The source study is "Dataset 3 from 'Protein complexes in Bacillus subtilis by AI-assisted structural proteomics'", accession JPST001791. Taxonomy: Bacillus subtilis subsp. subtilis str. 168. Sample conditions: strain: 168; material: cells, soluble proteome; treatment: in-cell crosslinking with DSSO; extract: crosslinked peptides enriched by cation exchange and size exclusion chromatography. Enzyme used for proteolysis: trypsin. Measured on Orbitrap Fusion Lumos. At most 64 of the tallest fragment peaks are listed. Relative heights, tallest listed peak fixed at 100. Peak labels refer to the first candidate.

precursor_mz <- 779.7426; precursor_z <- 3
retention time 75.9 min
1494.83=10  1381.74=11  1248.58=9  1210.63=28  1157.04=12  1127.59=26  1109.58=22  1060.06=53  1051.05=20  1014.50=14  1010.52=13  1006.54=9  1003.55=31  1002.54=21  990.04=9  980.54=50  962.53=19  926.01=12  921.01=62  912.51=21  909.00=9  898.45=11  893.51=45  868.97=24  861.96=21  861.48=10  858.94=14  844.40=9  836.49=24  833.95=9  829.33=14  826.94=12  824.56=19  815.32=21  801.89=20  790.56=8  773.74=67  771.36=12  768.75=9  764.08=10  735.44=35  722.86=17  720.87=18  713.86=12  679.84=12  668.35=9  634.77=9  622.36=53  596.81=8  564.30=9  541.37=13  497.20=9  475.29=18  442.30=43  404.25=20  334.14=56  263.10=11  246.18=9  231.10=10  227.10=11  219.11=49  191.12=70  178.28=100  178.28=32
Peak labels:
y2: 246.18
y4: 404.25
y5: 475.29
y6: 622.36
y7: 735.44
y8: 836.49
y9: 893.51
y10: 980.54
y11: 1109.58
y12: 1210.63
y18²⁺: 921.01
y19²⁺: 1002.54
y20²⁺: 1060.06
b2: 219.11
b3: 334.14
b4: 497.20
b7: 844.40
b9: 1014.50
b10: 1127.59
b10²⁺: 564.30
b13²⁺: 722.86
b15²⁺: 801.89
y10-H2O: 962.53
y12-H2O²⁺: 596.81
y18-NH3²⁺: 912.51
y20-H2O²⁺: 1051.05
b13-H2O²⁺: 713.86
a2: 191.12
prec-H2O³⁺: 773.74
internal-TE: 231.10
internal-FD: 263.10
Ranking: {"AFDYPLHLGITESGTLFAGTVK": "99%"}
Modified residues: none; Calculated mass: 2336.2052 Da; Precursor error: +0.3 ppm; Intensity explained: 61%; Bonds covered: 15 of 21; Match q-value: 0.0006; Species: Bacillus subtilis; Observed mass: 2336.206 Da; Residues whose order the peaks leave open: A1-F2, P5-H7, L8-G9, G19-T20, V21-K22